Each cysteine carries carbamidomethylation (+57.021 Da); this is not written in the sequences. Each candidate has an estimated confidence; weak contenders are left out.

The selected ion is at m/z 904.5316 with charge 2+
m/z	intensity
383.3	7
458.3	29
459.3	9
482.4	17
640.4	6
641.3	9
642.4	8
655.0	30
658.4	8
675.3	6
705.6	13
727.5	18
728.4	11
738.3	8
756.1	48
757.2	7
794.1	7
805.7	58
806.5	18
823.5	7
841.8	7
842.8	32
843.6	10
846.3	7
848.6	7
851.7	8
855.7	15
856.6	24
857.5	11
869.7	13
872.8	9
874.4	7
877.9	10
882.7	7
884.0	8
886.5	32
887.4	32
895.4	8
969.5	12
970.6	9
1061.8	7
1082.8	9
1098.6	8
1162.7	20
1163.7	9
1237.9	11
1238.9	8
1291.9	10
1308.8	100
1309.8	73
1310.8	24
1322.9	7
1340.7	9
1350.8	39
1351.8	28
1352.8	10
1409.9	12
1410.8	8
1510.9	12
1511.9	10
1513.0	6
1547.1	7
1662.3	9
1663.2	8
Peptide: VVVTTPELLERIPVDK (99%)
Modified residues: none | Formula: C82H142N20O25 | Monoisotopic mass: 1807.0455 Da | Precursor mass error: +1.7 ppm | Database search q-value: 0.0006 | Protein match: Acetyl-coenzyme A synthetase (acsA, P39062) | Location: 149-164 | Neutral mass: 1807.049 Da | Order not fixed by the main ion series: P6-E7, P13-V14, D15-K16
Peak labels: 458.3 = y4 | 727.5 = y6 | 856.6 = y7 | 969.5 = y8 | 1082.8 = y9 | 1308.8 = y11 | 655.0 = y11++ | 1409.9 = y12 | 705.6 = y12++ | 1510.9 = y13 | 756.1 = y13++ | 805.7 = y14++ | 1237.9 = b11 | 1350.8 = b12 | 1547.1 = b14 | 1291.9 = y11-NH3 | 482.4 = b5-H2O | 1322.9 = a12 | 459.3 = y4 isotope | 728.4 = y6 isotope | 857.5 = y7 isotope | 970.6 = y8 isotope | 1238.9 = b11 isotope | 1309.8 = y11 isotope | 1351.8 = b12 isotope | 1410.8 = y12 isotope | 1511.9 = y13 isotope

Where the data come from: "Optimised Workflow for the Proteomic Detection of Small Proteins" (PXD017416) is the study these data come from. The analysed material came from Bacillus subtilis subsp. subtilis str. 168. Conditions of this sample: strain: 168 trp+; material: cells (intracellular proteins); extract: Lys-C digest; method: LTQ Orbitrap Elite, CID. Fragmented using CID. Fragment masses are of low resolution, good to about 0.5 m/z.